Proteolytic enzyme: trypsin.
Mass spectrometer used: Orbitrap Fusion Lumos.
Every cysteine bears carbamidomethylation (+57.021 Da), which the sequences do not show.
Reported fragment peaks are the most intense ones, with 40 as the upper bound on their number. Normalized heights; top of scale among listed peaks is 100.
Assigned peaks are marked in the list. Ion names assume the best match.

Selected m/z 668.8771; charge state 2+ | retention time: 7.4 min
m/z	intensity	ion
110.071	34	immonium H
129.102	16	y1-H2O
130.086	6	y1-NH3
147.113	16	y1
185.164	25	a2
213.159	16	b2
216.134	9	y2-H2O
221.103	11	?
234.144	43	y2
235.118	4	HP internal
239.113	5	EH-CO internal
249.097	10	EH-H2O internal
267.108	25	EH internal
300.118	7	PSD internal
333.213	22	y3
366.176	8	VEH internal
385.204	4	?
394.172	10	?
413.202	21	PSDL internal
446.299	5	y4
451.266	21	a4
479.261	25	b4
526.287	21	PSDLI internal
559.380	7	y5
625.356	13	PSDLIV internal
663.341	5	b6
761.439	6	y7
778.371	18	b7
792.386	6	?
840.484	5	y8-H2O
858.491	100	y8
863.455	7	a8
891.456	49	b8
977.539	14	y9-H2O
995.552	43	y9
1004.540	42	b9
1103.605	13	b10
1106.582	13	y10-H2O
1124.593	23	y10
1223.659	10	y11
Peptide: IVEHPSDLIVSK
Certainty: 99%
Not ruled out: none in contention
Modified residues: none
Calculated monoisotopic mass: 1335.7398 Da
Error: -0.1 ppm
Bond coverage: 11 of 11
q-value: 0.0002
Measured neutral mass: 1335.740 Da
Order not fixed by the main ion series: none